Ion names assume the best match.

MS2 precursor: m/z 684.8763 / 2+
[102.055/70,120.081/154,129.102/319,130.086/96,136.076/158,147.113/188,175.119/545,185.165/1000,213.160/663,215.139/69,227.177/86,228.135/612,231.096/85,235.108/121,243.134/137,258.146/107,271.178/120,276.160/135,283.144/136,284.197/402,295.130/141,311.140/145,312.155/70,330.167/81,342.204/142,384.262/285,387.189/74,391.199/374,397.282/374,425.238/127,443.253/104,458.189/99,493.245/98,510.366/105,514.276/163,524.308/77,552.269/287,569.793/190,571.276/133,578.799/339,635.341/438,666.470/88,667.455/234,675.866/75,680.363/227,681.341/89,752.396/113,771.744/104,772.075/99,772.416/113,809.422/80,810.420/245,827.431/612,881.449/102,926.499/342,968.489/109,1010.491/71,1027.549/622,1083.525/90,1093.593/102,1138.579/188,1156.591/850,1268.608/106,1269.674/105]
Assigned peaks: y1 +K 147.113, y4 +FEE 552.269, y5 +K 680.363, y6 +F 827.431, y7 +V 926.499, y8 +T 1027.549, y8++ 514.276, y9 +E 1156.591, y9++ 578.799, y10 +L 1269.674, y10++ 635.341, b2 +VL 213.160, b3 +E 342.204, b4 +T 443.253, b9 1093.593, y1-H2O 129.102, y1-NH3 130.086, y2-H2O 258.146, y3-H2O 387.189, y6-H2O 809.422, y9-H2O 1138.579, y9-H2O++ 569.793, b4-H2O 425.238, b5-H2O 524.308, a2 185.165, precursor-H2O++ 675.866, LE-CO internal 215.139, ET internal 231.096, LE internal 243.134, ETV-H2O internal 312.155, ETV internal 330.167, Imm-E 102.055, Imm-F 120.081
Plausible peptides:
1) VLETVFKFEEK (confidence 99%)
Monoisotopic mass: 1367.7337 Da; Matched intensity: 59%; Backbone bonds with an ion: 9 of 10; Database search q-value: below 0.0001; Protein match: Xylose isomerase domain-containing protein TIM barrel (Celly_2488, F0RI24)

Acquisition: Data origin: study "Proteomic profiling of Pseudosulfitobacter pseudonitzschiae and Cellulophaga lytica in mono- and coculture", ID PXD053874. The study covers Cellulophaga lytica and Pseudosulfitobacter pseudonitzschiae. Conditions of this sample: material: cells from agar colonies; medium: RMAR agar (1.2% agar). Proteins were cut into peptides with trypsin. Fragmentation by HCD; spectra measured on Orbitrap Exploris 480.